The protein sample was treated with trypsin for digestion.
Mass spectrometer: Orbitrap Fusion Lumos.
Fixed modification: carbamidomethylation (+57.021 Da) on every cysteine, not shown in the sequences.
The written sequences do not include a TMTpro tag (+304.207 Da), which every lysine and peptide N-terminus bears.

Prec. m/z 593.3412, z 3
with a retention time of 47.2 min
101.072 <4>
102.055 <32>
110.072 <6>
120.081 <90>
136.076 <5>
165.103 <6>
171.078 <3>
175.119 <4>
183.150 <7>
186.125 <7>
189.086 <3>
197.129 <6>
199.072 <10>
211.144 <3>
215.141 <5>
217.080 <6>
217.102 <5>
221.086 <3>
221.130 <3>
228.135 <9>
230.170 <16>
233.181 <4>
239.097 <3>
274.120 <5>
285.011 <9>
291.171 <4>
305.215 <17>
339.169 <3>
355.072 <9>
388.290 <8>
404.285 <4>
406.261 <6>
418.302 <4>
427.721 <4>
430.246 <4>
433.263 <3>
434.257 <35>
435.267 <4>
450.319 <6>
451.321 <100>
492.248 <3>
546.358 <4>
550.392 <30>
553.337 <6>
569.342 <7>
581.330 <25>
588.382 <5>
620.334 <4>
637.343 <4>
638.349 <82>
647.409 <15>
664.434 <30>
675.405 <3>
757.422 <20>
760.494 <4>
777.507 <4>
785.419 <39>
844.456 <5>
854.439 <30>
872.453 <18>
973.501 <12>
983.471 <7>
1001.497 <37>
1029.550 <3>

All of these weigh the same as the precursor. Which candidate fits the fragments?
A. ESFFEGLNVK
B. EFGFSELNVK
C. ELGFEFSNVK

(B)

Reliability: 0.99
Ions assigned: imm E (102.055) | imm F (120.081) | internal-LN (228.135) | cleaved tag (305.215) | a1 (406.261) | b1 (434.257) | y1 (451.321) | y2 (550.392) | a2 (553.337) | b2 (581.330) | b3-H2O (620.334) | b3 (638.349) | y3-NH3 (647.409) | y3 (664.434) | a4 (757.422) | y4-NH3 (760.494) | b4 (785.419) | a5 (844.456) | b5-H2O (854.439) | b5 (872.453) | a6 (973.501) | b6-H2O (983.471) | b6 (1001.497)